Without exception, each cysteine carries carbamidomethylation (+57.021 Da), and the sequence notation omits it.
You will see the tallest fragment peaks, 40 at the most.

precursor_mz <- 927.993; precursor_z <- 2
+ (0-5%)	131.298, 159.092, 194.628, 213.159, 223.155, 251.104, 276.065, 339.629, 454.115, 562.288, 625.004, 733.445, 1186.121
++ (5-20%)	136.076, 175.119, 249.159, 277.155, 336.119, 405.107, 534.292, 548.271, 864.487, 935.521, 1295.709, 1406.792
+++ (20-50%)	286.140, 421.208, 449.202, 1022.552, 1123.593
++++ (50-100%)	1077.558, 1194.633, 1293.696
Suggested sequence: IGDYLVATSAMNFLAIR
Posterior probability: 99%
Modifications: none | Intensity explained: 78% | Bonds covered: 10 of 16 | Taxon: Nitrososphaera viennensis | Observed mass: 1853.971 Da
Explained peaks:
  136.076 Y immonium
  175.119 y1
  213.159 LV internal
  249.159 YL-CO internal
  277.155 YL internal
  286.140 b3
  336.119 GDY internal
  421.208 a4
  449.202 b4
  534.292 a5
  562.288 b5
  733.445 y6
  864.487 y7
  935.521 y8
  1022.552 y9
  1123.593 y10
  1194.633 y11
  1293.696 y12
  1406.792 y13

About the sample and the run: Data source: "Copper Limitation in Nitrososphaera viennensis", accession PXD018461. organism=Nitrososphaera viennensis EN76. Sample conditions: strain: EN76; material: cells; treatment: copper limitation (TETA chelator); time: 13 days; extract: TRIzol protein extract. The protein sample was treated with trypsin for digestion. Instrument used: Q Exactive Plus. Fragment m/z values are singly charged equivalents where a charge could be assigned, and as recorded otherwise.